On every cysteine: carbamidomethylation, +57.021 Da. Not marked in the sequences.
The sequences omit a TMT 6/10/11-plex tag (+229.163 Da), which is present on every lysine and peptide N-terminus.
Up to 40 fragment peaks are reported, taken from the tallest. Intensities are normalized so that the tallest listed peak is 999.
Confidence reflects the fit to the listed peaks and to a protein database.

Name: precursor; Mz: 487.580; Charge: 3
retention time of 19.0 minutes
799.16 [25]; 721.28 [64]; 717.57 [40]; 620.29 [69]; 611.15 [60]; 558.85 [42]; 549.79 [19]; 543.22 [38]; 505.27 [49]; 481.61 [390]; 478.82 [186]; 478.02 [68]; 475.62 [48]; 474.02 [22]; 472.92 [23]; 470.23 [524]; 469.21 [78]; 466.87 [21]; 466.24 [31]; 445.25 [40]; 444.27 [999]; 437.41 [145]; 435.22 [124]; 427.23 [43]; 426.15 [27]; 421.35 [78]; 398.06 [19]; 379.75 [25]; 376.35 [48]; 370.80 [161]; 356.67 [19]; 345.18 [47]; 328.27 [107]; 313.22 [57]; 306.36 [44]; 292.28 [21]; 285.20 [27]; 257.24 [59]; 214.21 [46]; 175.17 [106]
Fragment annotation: 376.35 y1 +K, 505.27 y2 +E, 620.29 y3 +D, 721.28 y4 +T, 558.85 y7 2+ +EHE, 345.18 b1 +D, 611.15 b3 +EH, 370.80 b4 2+ +E, 421.35 b5 2+ +T, 478.82 b6 2+ +D, 543.22 b7 2+ +E, 481.61 precursor-H2O 3+
ID: DEHETDEK - 99%
Chemical formula: C55[13C]8H99N13[15N]2O24 | Theoretical neutral mass: 1459.7196 Da | Share of listed intensity explained: 31% | Bonds covered: 6 of 7 | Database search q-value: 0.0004 | Protein: U2 snRNP-associated SURP motif-containing protein (U2surp, Q6NV83) | Order taken from the database: E2-H3

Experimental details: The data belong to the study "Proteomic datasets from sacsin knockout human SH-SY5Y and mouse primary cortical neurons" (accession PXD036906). The specimen is from Mus musculus. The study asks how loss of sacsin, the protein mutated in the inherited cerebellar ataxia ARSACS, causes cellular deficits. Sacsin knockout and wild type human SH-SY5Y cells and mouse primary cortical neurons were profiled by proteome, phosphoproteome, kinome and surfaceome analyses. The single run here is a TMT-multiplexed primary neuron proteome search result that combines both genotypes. Enzyme: trypsin. Note that fragmentation was by CID. MS2 resolution: low (0.5 m/z tolerance).